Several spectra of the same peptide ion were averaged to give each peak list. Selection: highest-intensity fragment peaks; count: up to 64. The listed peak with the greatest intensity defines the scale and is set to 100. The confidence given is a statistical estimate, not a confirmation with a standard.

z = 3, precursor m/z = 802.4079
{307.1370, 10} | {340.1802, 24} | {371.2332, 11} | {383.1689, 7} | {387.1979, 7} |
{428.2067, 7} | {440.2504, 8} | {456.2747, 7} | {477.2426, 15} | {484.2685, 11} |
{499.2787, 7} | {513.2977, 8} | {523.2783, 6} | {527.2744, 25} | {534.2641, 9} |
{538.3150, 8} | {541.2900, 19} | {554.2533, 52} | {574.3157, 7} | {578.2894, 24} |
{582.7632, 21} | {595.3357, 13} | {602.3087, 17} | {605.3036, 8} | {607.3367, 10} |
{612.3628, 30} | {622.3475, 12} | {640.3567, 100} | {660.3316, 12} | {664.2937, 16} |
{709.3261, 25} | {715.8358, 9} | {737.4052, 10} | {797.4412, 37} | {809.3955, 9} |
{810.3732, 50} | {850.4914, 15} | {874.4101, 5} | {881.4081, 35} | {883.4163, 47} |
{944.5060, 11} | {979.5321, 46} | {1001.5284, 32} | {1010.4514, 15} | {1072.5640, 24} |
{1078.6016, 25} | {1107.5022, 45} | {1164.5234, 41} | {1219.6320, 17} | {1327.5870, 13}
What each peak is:
307.1370 → y2
340.1802 → internal PIE
456.2747 → a5
477.2426 → y4
484.2685 → b5
513.2977 → a6
523.2783 → b6-H2O
541.2900 → b6
554.2533 → y10(2+)
578.2894 → y5
582.7632 → y11(2+)
602.3087 → internal PIEVY
612.3628 → a7
622.3475 → b7-H2O
640.3567 → b7
664.2937 → y12(2+)
709.3261 → y6
737.4052 → b8
810.3732 → y7
850.4914 → b9
874.4101 → y16-H2O(2+)
881.4081 → y8
883.4163 → y16(2+)
979.5321 → b10
1010.4514 → y9
1078.6016 → b11
1107.5022 → y10
1164.5234 → y11
1327.5870 → y12
Top candidate: LGAELGVPIEVYGPEATMTGIC[Carbamidomethyl]K (99%)
Modified residues: carbamidomethylation on C22
Share of listed intensity explained: 73%

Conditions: Taxon: Zea mays. Fragmentation method: CID.